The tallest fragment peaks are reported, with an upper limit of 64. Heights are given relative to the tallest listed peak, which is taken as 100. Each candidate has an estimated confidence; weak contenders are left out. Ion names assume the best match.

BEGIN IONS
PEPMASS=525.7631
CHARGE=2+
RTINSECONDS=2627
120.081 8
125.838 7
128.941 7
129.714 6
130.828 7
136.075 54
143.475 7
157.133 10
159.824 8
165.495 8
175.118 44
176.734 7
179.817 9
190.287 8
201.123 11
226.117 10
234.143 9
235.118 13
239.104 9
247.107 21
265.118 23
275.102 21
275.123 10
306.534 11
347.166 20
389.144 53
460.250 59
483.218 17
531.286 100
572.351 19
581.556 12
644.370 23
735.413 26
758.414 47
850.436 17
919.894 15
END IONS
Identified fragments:
531.286  y5
460.250  y4
136.075  Y immonium
389.144  b3-H2O
758.414  y7
175.118  y1
265.118  a2
644.370  y6
275.102  b2-H2O
347.166  y3
Match: EYNLALGDR (confidence 0.99)
Modifications: none
Intensity explained: 60%
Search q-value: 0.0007
Organism: Candidatus Thiodictyon

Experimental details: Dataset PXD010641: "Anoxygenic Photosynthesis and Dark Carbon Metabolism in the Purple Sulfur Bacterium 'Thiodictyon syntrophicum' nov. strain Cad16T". Derived from Candidatus Thiodictyon syntrophicum str. Cad16. Cell pellets lysed in sodium deoxycholate, sonicated, digested with iST kit; nanoLC C18 column, Q Exactive DDA, label-free quantification with MaxQuant. The sample: strain: Cad16T; genome: GCA_002813775.1; material: cells from in situ dialysis bag culture; medium: autotrophic Pfennig's medium II; setting: Lake Cadagno chemocline, in situ. For digestion, trypsin was used. Spectra were acquired by HCD fragmentation; the instrument was Q Exactive.